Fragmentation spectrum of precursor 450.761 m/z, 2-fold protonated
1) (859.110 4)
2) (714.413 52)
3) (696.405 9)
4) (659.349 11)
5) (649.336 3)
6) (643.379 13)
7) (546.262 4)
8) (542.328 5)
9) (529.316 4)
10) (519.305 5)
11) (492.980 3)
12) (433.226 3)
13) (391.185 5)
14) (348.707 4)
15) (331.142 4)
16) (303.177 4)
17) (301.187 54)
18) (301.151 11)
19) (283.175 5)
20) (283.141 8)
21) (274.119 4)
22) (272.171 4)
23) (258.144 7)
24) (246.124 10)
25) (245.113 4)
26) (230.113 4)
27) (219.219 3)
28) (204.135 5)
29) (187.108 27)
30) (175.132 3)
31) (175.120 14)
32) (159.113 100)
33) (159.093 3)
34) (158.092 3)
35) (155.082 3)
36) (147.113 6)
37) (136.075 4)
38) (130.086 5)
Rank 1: SVATQLPGK - almost certain, 99%
Elemental formula: C39H69N11O13
Calculated monoisotopic mass: 899.5076 Da
Cleavages seen: 6 of 8
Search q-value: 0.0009
From protein: Matrix metallopeptidase 28 (epilysin) (Mmp28, Q8CGV8)
Protein's organism: Mus musculus
Neutral mass: 899.507 Da
Peak identities:
  159.113 a2+
  301.187 y3+
  714.413 y7+
  187.108 b2+
  643.379 y6+
  301.151 int. ATQ
  696.405 y7-H2O+
  283.141 int. ATQ-H2O
  258.144 b3+
  147.113 y1+
  283.175 y3-H2O+
  204.135 y2+
  130.086 y1-NH3+
  542.328 y5+
  230.113 int. TQ
  348.707 y7-H2O++
  155.082 int. PG

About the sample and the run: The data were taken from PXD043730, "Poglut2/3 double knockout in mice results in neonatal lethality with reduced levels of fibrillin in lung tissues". This one is from Mus musculus. Enzyme used for proteolysis: trypsin. MS instrument: Q Exactive | fragmentation: HCD.